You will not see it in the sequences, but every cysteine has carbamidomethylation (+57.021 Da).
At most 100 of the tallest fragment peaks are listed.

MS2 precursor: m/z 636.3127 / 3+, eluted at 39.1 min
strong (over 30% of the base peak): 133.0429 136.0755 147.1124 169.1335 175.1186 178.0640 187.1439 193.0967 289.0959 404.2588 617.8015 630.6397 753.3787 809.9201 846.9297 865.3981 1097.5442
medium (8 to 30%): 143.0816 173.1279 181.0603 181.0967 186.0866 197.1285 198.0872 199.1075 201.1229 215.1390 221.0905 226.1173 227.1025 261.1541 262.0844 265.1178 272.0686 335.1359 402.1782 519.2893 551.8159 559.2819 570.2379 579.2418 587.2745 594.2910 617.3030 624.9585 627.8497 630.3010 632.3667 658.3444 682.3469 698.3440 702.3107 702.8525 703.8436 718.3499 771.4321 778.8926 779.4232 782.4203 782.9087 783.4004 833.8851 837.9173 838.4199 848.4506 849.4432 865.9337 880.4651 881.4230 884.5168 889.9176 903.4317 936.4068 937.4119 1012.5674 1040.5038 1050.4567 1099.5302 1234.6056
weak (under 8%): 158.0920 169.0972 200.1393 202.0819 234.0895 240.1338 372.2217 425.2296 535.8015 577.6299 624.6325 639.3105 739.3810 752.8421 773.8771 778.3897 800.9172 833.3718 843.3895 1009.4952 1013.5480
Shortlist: {"CQITGLHGCTFIDKTR": "99%"}
PTMs: only the fixed ones
Precursor error: -1.4 ppm
Backbone bonds with an ion: 10 of 15
Neutral mass: 1905.916 Da
What each peak is: 133.04: a1, 158.09: y1-NH3, 175.12: y1, 272.07: b2-NH3, 289.10: b2, 402.18: b3, 404.26: y3, 519.29: y4, 617.80: y10++, 630.30: precursor-H2O+++, 630.64: precursor-NH3+++, 632.37: y5, 702.85: y12++, 753.38: y13++, 800.92: y14-H2O++, 809.92: y14++, 1040.50: y8, 1097.54: y9, 1234.61: y10

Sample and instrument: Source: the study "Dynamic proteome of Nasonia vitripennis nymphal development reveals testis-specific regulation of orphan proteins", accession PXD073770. In terms of species, the sample is from Nasonia vitripennis. Protein cleavage by trypsin. MS instrument: Q Exactive HF.